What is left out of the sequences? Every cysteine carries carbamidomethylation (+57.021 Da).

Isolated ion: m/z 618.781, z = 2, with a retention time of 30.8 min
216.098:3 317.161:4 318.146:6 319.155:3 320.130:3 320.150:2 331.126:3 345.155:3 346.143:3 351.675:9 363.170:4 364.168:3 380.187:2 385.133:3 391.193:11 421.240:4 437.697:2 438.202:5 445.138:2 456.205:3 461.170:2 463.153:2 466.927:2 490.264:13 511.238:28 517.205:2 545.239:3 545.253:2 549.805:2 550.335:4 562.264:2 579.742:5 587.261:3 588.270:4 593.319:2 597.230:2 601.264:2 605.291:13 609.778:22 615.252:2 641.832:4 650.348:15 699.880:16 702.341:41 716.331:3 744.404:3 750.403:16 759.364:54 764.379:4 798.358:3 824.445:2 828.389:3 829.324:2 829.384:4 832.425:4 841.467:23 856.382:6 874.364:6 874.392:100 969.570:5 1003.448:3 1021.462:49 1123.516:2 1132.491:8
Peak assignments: {"391.193": "y3", "490.264": "y4", "605.291": "y5", "702.341": "y6", "351.675": "y6(2+)", "759.364": "y7", "380.187": "y7(2+)", "874.392": "y8", "437.697": "y8(2+)", "1021.462": "y9", "511.238": "y9(2+)", "216.098": "b2", "363.170": "b3", "588.270": "y5-NH3", "856.382": "y8-H2O", "1003.448": "y9-H2O", "345.155": "b3-H2O", "346.143": "b3-NH3", "461.170": "b4-NH3", "517.205": "b5-H2O", "609.778": "parent-H2O(2+)", "385.133": "int N(+0.98)GPD"}
Match: NTFN(+0.98)GPDVTDR, firm, 99%
Elemental formula: C51H77N15O21
Calculated mass: 1235.5418 Da
Explained intensity: 66%
Bonds covered: 7 of 10
Observed mass: 1235.547 Da

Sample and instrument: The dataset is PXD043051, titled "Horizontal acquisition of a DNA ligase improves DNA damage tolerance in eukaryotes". The sample comes from Adineta vaga. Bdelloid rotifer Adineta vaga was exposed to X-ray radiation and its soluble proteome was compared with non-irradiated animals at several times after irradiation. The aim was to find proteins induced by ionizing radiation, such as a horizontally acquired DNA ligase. Experimental condition: material: whole animal soluble protein extract. For digestion, trypsin was used. Acquisition was done on timsTOF Pro.